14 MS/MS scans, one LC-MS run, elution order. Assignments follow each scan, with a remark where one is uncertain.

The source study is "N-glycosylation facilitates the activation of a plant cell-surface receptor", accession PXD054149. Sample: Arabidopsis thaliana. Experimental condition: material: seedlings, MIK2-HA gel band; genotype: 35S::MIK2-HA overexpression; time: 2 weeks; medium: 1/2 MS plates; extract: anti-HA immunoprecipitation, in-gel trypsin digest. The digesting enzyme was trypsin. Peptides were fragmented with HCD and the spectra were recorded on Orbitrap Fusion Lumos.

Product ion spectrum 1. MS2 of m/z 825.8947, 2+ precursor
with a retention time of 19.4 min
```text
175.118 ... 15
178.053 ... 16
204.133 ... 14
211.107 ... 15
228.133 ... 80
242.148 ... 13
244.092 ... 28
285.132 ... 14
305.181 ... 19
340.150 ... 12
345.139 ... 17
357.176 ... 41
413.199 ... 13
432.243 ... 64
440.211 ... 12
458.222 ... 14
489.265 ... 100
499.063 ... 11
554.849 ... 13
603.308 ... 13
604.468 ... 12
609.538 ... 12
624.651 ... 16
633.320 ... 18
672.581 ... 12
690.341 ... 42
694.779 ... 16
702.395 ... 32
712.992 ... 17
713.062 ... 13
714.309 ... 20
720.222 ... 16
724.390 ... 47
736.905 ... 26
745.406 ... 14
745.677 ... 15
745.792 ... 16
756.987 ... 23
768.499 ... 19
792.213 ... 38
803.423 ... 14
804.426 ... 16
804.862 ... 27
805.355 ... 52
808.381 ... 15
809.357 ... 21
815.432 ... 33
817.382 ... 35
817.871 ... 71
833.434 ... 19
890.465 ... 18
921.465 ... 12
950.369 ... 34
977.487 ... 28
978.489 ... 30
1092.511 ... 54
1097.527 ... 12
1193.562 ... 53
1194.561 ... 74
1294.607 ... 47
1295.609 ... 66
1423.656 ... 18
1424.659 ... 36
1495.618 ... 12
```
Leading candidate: unknown

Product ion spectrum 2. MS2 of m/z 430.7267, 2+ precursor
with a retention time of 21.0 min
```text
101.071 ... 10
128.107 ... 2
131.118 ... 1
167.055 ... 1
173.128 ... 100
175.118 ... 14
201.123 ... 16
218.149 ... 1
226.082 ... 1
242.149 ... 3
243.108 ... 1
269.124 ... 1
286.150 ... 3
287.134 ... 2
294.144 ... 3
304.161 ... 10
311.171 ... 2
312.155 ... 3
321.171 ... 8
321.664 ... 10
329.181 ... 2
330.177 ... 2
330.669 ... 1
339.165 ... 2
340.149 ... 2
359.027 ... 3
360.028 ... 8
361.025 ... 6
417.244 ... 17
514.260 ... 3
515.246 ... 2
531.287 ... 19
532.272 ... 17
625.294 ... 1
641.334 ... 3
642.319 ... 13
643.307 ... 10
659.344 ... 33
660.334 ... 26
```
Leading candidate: SLQN[+0.9840]LER
Estimated confidence: confident, 99%
PTMs: deamidation on N4 | Molecular formula: C35H61N11O14
Fragment assignments:
y1	175.118
y2	304.161
y3	417.244
y4	532.272
y5	660.334
y5^2	330.669
b2	201.123
b3	329.181
y2-H2O	286.150
y2-NH3	287.134
y4-H2O	514.260
y4-NH3	515.246
y5-H2O	642.319
y5-NH3	643.307
y5-H2O^2	321.664
b3-H2O	311.171
b3-NH3	312.155
a2	173.128
internal-LQ	242.149
immonium Q	101.071

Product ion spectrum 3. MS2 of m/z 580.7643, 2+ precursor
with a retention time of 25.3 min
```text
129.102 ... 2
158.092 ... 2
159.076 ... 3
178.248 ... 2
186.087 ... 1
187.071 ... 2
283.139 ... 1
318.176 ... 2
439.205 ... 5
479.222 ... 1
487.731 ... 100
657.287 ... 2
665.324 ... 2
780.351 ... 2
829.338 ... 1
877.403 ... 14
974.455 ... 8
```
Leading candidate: N[+0.9840]APPDAFEGNK
Estimated confidence: confident, 98%
PTMs: deamidation on N1 | Molecular formula: C50H73N13O19
Fragment assignments:
y3	318.176
y6	665.324
y7	780.351
y8	877.403
y8^2	439.205
y9	974.455
y9^2	487.731
b2	187.071
y1-H2O	129.102
y9-NH3^2	479.222
a2	159.076
internal-PPDAFE	657.287

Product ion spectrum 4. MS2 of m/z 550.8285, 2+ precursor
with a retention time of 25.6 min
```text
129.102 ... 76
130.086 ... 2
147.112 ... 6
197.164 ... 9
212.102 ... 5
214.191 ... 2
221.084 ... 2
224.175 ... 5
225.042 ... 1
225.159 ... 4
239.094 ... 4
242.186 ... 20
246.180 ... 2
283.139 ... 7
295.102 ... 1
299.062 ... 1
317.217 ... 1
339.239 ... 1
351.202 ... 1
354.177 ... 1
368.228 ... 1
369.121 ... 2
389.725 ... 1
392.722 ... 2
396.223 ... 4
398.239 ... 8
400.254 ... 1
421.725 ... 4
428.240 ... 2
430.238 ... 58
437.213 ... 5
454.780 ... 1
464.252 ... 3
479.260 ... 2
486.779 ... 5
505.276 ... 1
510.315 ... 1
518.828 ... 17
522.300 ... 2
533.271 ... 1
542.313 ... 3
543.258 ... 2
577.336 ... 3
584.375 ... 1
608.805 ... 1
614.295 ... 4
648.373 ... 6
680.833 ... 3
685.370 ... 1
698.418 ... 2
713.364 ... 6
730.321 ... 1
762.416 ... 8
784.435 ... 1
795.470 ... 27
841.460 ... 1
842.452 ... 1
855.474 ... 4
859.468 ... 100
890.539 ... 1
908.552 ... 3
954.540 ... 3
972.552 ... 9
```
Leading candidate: KLPNAIM[+15.9949]AVK
Estimated confidence: confident, 99%
PTMs: oxidation on M7 | Molecular formula: C49H89N13O13S
Fragment assignments:
y1	147.112
y2	246.180
y3	317.217
y4	464.252
y5	577.336
y6	648.373
y7	762.416
y8	859.468
y8^2	430.238
y9	972.552
y9^2	486.779
b2	242.186
b3	339.239
b7	784.435
b7^2	392.722
b8	855.474
b8^2	428.240
b9	954.540
y1-H2O	129.102
y1-NH3	130.086
y4-CH4SO	400.254
y6-CH4SO	584.375
y7-CH4SO	698.418
y8-CH4SO	795.470
y8-CH4SO^2	398.239
y8-NH3^2	421.725
y9-CH4SO	908.552
y9-CH4SO^2	454.780
b2-H2O	224.175
b2-NH3	225.159
b9-CH4SO	890.539
a2	214.191
p-CH4SO^2	518.828
p-NH3^2	542.313
internal-PN	212.102
internal-PNA	283.139
internal-LPNA	396.223
internal-PNAIM[+15.9949]	543.258
internal-PNAIM[+15.9949]A	614.295

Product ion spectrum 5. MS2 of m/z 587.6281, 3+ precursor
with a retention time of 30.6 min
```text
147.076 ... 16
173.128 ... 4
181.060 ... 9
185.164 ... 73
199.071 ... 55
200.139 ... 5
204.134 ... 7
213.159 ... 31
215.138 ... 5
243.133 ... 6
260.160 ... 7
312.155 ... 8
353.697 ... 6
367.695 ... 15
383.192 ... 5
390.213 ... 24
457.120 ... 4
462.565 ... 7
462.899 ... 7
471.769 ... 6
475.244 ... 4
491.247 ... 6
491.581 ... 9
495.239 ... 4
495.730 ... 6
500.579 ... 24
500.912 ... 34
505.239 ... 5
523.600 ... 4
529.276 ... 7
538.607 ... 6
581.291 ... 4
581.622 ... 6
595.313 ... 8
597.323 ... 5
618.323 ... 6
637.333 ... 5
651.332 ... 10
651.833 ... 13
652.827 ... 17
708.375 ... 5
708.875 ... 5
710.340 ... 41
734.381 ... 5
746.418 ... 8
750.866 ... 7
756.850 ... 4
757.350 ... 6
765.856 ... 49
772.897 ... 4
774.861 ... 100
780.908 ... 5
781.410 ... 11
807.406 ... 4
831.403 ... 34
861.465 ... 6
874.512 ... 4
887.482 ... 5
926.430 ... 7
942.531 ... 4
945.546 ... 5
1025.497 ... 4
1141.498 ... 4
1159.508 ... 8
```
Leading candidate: VLEN[+0.9840]DDEAKKLDWGK
Estimated confidence: confident, 99%
PTMs: deamidation on N4 | Molecular formula: C77H121N19O28
Fragment assignments:
y2	204.134
y3	390.213
y4	505.239
y5	618.323
y6	746.418
y7	874.512
y8	945.546
y10^2	595.313
y11^2	652.827
y12^2	710.340
y13^2	774.861
y14^2	831.403
b2	213.159
y13-H2O^2	765.856
a2	185.164
p-H2O^3	581.622
internal-AK	200.139
internal-LE-CO	215.138
internal-LE	243.133

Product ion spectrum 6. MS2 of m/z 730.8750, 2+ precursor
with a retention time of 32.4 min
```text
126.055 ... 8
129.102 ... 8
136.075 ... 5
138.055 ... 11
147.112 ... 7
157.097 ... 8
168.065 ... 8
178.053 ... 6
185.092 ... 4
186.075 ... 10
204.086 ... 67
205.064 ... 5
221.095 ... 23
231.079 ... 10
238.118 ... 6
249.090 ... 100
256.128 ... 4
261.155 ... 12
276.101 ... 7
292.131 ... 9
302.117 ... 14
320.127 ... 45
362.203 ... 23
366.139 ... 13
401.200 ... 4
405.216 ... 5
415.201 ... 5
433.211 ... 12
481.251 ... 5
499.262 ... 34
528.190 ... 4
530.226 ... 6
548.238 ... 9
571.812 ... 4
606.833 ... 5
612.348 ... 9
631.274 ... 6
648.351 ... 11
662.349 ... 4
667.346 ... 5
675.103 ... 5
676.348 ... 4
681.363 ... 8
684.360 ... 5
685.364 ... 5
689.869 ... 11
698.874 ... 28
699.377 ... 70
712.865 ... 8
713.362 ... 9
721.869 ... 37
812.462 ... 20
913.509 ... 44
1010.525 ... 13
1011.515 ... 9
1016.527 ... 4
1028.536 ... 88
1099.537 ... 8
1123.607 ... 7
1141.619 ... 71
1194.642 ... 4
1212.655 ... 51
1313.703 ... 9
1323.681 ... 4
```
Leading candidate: M[+15.9949]TALDTLSLHTNK
Estimated confidence: confident, 99%
PTMs: oxidation on M1 | Molecular formula: C61H105N17O22S
Fragment assignments:
y1	147.112
y2	261.155
y3	362.203
y4	499.262
y5	612.348
y6	699.377
y7	812.462
y8	913.509
y9	1028.536
y10	1141.619
y11	1212.655
y11^2	606.833
y12	1313.703
b2	249.090
b3	320.127
b4	433.211
b5	548.238
b10	1099.537
y1-H2O	129.102
y4-H2O	481.251
y6-H2O	681.363
y9-H2O	1010.525
y9-NH3	1011.515
y10-H2O	1123.607
y11-H2O	1194.642
y12-H2O^2	648.351
b2-CH4SO	185.092
b2-H2O	231.079
b3-CH4SO	256.128
b3-H2O	302.117
b4-H2O	415.201
b5-H2O	530.226
b6-H2O	631.274
a2	221.095
a3	292.131
a4	405.216
p-CH4SO^2	698.874
p-H2O^2	721.869
internal-TALD	401.200

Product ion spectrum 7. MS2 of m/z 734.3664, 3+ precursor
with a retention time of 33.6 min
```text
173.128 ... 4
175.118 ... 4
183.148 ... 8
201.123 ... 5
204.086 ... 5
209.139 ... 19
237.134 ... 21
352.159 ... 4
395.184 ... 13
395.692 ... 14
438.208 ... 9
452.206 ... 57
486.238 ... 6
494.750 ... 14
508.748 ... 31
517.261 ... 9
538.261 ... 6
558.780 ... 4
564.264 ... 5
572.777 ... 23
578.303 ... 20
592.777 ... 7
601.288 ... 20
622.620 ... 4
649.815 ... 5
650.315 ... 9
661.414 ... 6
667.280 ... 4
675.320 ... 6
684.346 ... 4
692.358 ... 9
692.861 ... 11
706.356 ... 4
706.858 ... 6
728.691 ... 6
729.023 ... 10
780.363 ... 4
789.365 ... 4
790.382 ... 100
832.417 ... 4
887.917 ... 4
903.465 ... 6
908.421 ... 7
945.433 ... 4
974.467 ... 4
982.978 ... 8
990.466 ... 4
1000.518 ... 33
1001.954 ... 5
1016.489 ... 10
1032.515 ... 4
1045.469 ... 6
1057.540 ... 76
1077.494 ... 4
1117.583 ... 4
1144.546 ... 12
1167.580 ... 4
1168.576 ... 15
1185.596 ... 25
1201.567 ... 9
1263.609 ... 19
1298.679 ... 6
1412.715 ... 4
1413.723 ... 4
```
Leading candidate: HVDVSHNNLQGPIPDNAAFR
Estimated confidence: confident, 99%
PTMs: none | Molecular formula: C95H145N31O30
Fragment assignments:
y1	175.118
y5	578.303
y7	790.382
y7^2	395.692
y8	903.465
y9	1000.518
y10	1057.540
y11	1185.596
y12	1298.679
y13	1412.715
y15^2	832.417
y18^2	982.978
y19^2	1032.515
b2	237.134
b3	352.159
b5	538.261
b6	675.320
b7	789.365
b7^2	395.184
b8^2	452.206
b9	1016.489
b9^2	508.748
b10	1144.546
b10^2	572.777
b11	1201.567
b11^2	601.288
b12^2	649.815
b13^2	706.356
y11-H2O	1167.580
y11-NH3	1168.576
y18-NH3^2	974.467
b10-NH3^2	564.264
b11-NH3^2	592.777
a2	209.139
p-NH3^3	728.691
internal-VSHN	438.208
b13^2 13C	706.858
p-NH3^3 13C	729.023
y13 13C	1413.723

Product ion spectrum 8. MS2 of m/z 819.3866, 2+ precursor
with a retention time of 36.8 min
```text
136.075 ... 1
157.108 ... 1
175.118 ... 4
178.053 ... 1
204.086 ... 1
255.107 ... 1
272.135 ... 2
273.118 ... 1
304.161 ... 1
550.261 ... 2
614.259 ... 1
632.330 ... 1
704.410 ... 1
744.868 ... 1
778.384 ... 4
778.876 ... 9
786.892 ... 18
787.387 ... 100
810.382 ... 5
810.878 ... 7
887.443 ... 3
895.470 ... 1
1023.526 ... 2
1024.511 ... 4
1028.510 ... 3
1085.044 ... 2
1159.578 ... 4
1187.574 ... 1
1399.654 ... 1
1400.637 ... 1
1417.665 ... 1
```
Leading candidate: RN[+0.9840]TFLVYEYM[+15.9949]ER
Estimated confidence: probable, 90%
PTMs: deamidation on N2 and oxidation on M10 | Molecular formula: C73H108N18O23S
Fragment assignments:
y1	175.118
y2	304.161
y4	614.259
b2	272.135
b7	895.470
b8	1024.511
b9	1187.574
y1-H2O	157.108
y4-CH4SO	550.261
y11-CH4SO	1417.665
b2-NH3	255.107
b11-CH4SO	1399.654
a9	1159.578
p-CH4SO^2	787.387
p-H2O^2	810.382
p-NH3^2	810.878
immonium Y	136.075

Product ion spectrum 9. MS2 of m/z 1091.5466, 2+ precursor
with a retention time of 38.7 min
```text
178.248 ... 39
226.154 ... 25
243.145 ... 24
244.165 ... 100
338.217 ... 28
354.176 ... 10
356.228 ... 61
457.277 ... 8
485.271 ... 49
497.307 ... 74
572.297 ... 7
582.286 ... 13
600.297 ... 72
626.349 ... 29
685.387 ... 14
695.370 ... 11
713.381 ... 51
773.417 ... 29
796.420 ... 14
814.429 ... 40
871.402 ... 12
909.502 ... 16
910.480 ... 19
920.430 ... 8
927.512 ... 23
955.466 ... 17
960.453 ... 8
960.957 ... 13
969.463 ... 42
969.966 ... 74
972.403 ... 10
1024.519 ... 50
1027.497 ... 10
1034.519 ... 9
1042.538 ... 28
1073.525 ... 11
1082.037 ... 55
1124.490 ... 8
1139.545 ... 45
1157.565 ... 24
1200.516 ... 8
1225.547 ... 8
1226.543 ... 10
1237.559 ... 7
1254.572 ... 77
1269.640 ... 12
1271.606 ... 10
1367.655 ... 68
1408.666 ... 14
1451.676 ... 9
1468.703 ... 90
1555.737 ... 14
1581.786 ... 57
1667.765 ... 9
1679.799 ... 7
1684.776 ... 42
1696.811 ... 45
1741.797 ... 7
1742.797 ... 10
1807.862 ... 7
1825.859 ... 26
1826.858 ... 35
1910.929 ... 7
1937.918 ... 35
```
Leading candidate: GGKLEN[+0.9840]LTLDDNHFEGPVPK at M+1
Estimated confidence: probable, 90%
PTMs: deamidation on N6 | Molecular formula: C96H149N25O33
Fragment assignments:
y2	244.165
y5	497.307
y6	626.349
y7	773.417
y8	910.480
y9	1024.519
y10	1139.545
y11	1254.572
y12	1367.655
y13	1468.703
y14	1581.786
y15	1696.811
y16	1825.859
y17^2	969.966
b3	243.145
b4	356.228
b5	485.271
b6	600.297
b7	713.381
b8	814.429
b9	927.512
b10	1042.538
b11	1157.565
b12	1271.606
b13	1408.666
b14	1555.737
b15	1684.776
b16	1741.797
b16^2	871.402
b18	1937.918
b18^2	969.463
y2-H2O	226.154
y13-NH3	1451.676
y15-NH3	1679.799
b4-H2O	338.217
b6-H2O	582.286
b7-H2O	695.370
b8-H2O	796.420
b9-H2O	909.502
b18-H2O^2	960.453
b18-NH3^2	960.957
a5	457.277
a7	685.387
p-H2O^2	1082.037
b16 13C	1742.797
y16 13C	1826.858

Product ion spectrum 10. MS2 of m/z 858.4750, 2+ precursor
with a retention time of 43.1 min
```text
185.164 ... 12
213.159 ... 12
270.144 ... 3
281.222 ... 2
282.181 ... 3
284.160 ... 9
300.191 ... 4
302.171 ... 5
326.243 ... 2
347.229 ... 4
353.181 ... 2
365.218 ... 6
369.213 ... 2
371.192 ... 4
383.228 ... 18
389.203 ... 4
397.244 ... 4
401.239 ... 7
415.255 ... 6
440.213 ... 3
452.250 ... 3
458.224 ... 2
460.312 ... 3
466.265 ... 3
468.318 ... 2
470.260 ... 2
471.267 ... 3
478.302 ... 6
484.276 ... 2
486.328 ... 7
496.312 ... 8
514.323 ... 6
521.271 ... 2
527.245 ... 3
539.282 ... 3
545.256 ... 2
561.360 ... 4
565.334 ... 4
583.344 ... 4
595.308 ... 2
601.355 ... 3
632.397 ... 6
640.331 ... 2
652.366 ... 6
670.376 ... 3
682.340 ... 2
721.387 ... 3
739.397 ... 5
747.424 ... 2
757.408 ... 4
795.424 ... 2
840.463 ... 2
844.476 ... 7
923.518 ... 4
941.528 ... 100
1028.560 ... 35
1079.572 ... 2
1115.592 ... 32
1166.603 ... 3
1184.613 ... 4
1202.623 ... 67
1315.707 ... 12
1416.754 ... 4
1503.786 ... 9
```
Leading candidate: LVSTLSSSPPDATLSLK
Estimated confidence: confident, 99%
PTMs: none | Molecular formula: C75H130N18O27
Fragment assignments:
y3	347.229
y4	460.312
y5	561.360
y6	632.397
y7	747.424
y8	844.476
y9	941.528
y9^2	471.267
y10	1028.560
y11	1115.592
y12	1202.623
y13	1315.707
y14	1416.754
y15	1503.786
b2	213.159
b3	300.191
b4	401.239
b5	514.323
b6	601.355
y9-H2O	923.518
y12-H2O	1184.613
b3-H2O	282.181
b4-H2O	383.228
b5-H2O	496.312
b6-H2O	583.344
b7-H2O	670.376
b8-H2O	757.408
a2	185.164
a5	486.328
internal-STL-H2O	284.160
internal-STL	302.171
internal-STLS	389.203
internal-TLSL	415.255
internal-PPDATL	595.308

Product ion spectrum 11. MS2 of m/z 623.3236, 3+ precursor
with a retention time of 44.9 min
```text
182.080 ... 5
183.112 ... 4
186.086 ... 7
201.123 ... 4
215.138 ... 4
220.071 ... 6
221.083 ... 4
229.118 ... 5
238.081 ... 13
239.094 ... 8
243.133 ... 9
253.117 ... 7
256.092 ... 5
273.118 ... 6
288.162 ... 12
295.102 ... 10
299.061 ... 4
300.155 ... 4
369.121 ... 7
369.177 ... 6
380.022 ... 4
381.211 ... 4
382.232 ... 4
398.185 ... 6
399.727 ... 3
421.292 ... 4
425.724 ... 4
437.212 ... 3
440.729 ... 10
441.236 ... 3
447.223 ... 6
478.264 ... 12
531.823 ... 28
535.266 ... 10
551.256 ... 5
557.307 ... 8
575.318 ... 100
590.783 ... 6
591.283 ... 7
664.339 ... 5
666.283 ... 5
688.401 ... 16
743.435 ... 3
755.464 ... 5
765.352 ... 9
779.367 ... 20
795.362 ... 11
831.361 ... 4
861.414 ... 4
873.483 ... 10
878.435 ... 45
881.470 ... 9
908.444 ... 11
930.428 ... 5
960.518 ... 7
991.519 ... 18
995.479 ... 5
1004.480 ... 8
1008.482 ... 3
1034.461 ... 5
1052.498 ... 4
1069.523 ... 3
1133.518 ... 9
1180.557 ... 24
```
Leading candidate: LDLSHNN[+0.9840]LSGQIPPSFK
Estimated confidence: possible, 60%
Next best: LDLSHN[+0.9840]NLSGQIPPSFK - unlikely, 35%
The site of the modification is ambiguous.
Fragment assignments for the leading candidate:
y3	381.211
y4	478.264
y5	575.318
y5^2	288.162
y6	688.401
y8	873.483
y9	960.518
b2	229.118
b7	795.362
b7^2	398.185
b8	908.444
b9	995.479
b10	1052.498
b11	1180.557
b11^2	590.783
y5-H2O	557.307
y7-H2O^2	399.727
a2	201.123
internal-GQ	186.086
internal-SGQ	273.118
b11^2 13C	591.283

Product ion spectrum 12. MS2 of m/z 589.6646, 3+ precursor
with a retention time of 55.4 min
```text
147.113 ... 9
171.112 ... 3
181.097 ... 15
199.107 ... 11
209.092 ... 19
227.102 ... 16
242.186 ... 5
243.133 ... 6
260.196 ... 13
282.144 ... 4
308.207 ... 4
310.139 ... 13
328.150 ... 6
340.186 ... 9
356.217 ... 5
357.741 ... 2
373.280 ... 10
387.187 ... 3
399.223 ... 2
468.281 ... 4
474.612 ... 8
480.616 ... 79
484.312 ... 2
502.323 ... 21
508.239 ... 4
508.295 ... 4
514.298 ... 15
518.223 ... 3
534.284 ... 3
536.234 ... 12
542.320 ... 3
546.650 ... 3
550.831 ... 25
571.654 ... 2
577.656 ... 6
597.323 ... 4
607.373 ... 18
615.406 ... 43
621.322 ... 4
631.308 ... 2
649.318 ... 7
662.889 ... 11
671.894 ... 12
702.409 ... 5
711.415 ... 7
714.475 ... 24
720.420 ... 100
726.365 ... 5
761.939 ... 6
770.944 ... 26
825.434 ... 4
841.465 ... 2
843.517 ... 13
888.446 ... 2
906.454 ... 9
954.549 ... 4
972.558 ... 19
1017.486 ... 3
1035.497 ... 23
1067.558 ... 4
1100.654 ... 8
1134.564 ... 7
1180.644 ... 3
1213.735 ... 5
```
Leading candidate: EPTPEIKEEVLEILK
Estimated confidence: confident, 99%
PTMs: none | Molecular formula: C80H135N17O27
Fragment assignments:
y1	147.113
y2	260.196
y3	373.280
y4	502.323
y5	615.406
y5^2	308.207
y6	714.475
y6^2	357.741
y7	843.517
y8	972.558
y9	1100.654
y9^2	550.831
y10	1213.735
y10^2	607.373
y11^2	671.894
y12^2	720.420
y12^3	480.616
y13^2	770.944
y13^3	514.298
y14^3	546.650
b2	227.102
b3	328.150
y2-H2O	242.186
y4-H2O	484.312
y8-H2O	954.549
y9-NH3^2	542.320
y11-H2O^2	662.889
y12-H2O^2	711.415
y13-H2O^2	761.939
b2-H2O	209.092
b3-H2O	310.139
b5-H2O	536.234
b6-H2O	649.318
b8-H2O	906.454
b9-H2O	1035.497
b10-H2O	1134.564
a2	199.107
internal-EI	243.133
internal-PEI	340.186
internal-LEI	356.217
internal-KEE	387.187
internal-PEIK	468.281
internal-PEIKE	597.323
internal-PEIKEE	726.365

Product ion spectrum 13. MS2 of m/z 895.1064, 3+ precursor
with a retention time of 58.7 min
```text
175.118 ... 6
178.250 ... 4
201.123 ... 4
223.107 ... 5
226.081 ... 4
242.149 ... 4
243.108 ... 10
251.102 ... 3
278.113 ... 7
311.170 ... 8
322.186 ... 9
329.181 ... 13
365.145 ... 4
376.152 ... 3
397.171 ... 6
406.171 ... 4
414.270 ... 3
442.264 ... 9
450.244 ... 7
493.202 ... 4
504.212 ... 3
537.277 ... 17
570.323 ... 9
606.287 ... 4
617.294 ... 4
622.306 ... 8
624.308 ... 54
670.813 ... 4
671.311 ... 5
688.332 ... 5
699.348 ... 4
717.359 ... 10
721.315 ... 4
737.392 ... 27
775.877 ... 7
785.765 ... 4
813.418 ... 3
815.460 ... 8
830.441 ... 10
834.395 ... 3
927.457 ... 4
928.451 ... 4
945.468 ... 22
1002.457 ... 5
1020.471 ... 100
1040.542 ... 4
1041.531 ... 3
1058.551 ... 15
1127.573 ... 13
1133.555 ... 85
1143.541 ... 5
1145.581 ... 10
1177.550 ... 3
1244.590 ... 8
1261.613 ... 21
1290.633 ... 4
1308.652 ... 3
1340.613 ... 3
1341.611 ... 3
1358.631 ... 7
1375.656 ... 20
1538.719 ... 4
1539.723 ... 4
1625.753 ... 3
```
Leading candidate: LSQLQM[+15.9949]LDLSYNQLD[-18.0106]GEISSQFR
Estimated confidence: likely, 75%
Next best: LSQLQM[+15.9949]LDLSYNQLDGE[-18.0106]ISSQFR - unlikely, 15%
The site of the modification is ambiguous.
Fragment assignments for the leading candidate:
y1	175.118
y2	322.186
y3	450.244
y4	537.277
y5	624.308
y6	737.392
y9	1020.471
y10	1133.555
y11	1261.613
y12	1375.656
y12^2	688.332
y13	1538.719
y14	1625.753
b2	201.123
b3	329.181
b4	442.264
b5	570.323
b6	717.359
b7	830.441
b8	945.468
b9	1058.551
b10	1145.581
b11	1308.652
y9-H2O	1002.457
y11-NH3	1244.590
y11-H2O^2	622.306
y12-NH3	1358.631
b3-H2O	311.170
b6-H2O	699.348
b7-NH3	813.418
b8-H2O	927.457
b9-H2O	1040.542
b9-NH3	1041.531
b10-H2O	1127.573
b11-H2O	1290.633
a4	414.270
internal-SY-CO	223.107
internal-QL	242.149
internal-NQ	243.108
internal-SY	251.102
internal-YN	278.113
internal-SYN	365.145
internal-M[+15.9949]LD	376.152
internal-LD[-18.0106]GE	397.171
internal-YNQ	406.171
internal-SYNQ	493.202
internal-QM[+15.9949]LD	504.212
y13 13C	1539.723

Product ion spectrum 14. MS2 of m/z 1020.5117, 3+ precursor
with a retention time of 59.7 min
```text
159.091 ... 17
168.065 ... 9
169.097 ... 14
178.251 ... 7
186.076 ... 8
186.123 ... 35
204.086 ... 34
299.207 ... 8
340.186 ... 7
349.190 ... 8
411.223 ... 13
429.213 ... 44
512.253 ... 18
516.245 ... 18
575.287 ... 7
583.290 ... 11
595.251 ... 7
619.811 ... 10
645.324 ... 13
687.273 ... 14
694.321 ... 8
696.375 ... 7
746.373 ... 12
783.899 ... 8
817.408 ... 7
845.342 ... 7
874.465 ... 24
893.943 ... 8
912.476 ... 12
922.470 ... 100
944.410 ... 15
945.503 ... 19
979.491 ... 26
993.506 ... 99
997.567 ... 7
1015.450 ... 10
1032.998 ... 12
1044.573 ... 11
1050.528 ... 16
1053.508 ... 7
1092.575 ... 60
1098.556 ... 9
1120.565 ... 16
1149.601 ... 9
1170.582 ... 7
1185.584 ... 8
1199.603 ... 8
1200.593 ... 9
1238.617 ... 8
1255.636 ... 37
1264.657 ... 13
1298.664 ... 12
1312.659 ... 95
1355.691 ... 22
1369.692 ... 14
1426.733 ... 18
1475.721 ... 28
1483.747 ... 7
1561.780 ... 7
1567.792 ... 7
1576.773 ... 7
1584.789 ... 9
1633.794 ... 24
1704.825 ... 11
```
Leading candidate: LLK[+57.0215]PDSSNWSAVAGTYGYVAPELAYAMK
Estimated confidence: possible, 40%
Next best: LLKPD[+57.0215]SSNWSAVAGTYGYVAPELAYAMK - unlikely, 25%
The site of the modification is ambiguous.
Fragment assignments for the leading candidate:
y3	349.190
y4	512.253
y5	583.290
y6	696.375
y8	922.470
y9	993.506
y10	1092.575
y11	1255.636
y12	1312.659
y13	1475.721
y14	1576.773
y15	1633.794
y16	1704.825
b8	912.476
b9	1098.556
b10	1185.584
b12	1355.691
b13	1426.733
b14	1483.747
b15	1584.789
b11-H2O	1238.617
b11-H2O^2	619.811
b15-H2O^2	783.899
b17-H2O^2	893.943
internal-AP	169.097
internal-LK[+57.0215]	299.207
internal-PEL	340.186
internal-APEL	411.223
internal-PELAYA	645.324
internal-PDSSNW	687.273
immonium W	159.091